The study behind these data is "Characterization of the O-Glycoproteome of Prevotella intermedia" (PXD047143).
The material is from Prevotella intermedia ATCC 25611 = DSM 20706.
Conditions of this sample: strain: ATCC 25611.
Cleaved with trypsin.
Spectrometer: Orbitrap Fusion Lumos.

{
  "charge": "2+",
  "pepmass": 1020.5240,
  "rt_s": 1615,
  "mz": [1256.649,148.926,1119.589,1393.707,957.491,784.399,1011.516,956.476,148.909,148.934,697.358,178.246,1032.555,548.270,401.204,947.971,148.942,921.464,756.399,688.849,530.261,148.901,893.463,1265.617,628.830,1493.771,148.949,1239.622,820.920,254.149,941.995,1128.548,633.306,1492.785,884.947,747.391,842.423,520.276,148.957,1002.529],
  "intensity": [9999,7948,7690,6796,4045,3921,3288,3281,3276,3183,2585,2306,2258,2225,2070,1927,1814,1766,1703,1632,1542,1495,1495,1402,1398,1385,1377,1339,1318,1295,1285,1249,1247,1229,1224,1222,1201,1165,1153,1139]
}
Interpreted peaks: y11 = 1256.649, y10 = 1119.589, y12 = 1393.707, b7 = 784.399, precursor-H2O(2+) = 1011.516, y12(2+) = 697.358, y9 = 1032.555, b5 = 548.270, b4 = 401.204, b8 = 921.464, a7 = 756.399, y12-NH3(2+) = 688.849, b5-H2O = 530.261, a8 = 893.463, y11(2+) = 628.830, y11-NH3 = 1239.622, b3-H2O = 254.149, y13 = 1492.785, y15(2+) = 884.947, a5 = 520.276
Proposed sequence: ASLEFVHHSNGALYRPNK (low, 60%); or ASIEFVHHSNGALYRPNK (very low, 30%)
Observed mass: 2039.033 Da